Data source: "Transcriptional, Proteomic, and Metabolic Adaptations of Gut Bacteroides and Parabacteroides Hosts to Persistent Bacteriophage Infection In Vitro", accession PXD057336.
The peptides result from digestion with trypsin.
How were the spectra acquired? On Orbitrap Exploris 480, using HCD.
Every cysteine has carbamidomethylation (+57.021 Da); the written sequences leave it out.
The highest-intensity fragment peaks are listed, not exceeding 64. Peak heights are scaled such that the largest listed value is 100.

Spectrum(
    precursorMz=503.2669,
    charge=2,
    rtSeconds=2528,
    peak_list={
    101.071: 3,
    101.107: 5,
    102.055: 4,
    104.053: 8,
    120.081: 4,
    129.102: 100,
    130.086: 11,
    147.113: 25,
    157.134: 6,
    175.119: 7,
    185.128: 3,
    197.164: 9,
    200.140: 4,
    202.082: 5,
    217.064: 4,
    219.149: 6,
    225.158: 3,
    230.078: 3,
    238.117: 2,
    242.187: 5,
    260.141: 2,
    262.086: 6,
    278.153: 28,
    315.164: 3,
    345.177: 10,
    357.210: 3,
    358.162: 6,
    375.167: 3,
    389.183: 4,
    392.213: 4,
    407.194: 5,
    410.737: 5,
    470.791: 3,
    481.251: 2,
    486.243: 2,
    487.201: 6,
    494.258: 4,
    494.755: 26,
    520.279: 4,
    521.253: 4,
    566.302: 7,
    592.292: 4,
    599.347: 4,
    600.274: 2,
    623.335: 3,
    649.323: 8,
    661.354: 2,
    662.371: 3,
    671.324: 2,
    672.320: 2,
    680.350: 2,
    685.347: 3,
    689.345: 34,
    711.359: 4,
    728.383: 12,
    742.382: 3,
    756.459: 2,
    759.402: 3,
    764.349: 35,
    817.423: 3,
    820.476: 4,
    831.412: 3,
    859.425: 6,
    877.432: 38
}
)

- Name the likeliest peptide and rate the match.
  KLDEIEMK (99%)

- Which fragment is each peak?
  101.107 a1, 102.055 immonium E, 104.053 immonium M, 129.102 y1-H2O, 130.086 y1-NH3, 147.113 y1, 225.158 b2-NH3, 242.187 b2, 260.141 y2-H2O, 278.153 y2, 357.210 b3, 358.162 int LDE, 389.183 y3-H2O, 407.194 y3, 487.201 int DEIE, 494.258 precursor-H2O²⁺, 494.755 precursor-NH3²⁺, 520.279 y4, 649.323 y5, 711.359 b6-NH3, 728.383 b6, 764.349 y6, 859.425 b7, 877.432 y7
Likely also present: M(ox)NLSNLKPAEGSTK, charge 3, m/z 502.59; its peaks: 262.086 b2, 375.167 b3, 392.213 y4, 521.253 y5, 592.292 y6, 689.345 y7, 817.423 b7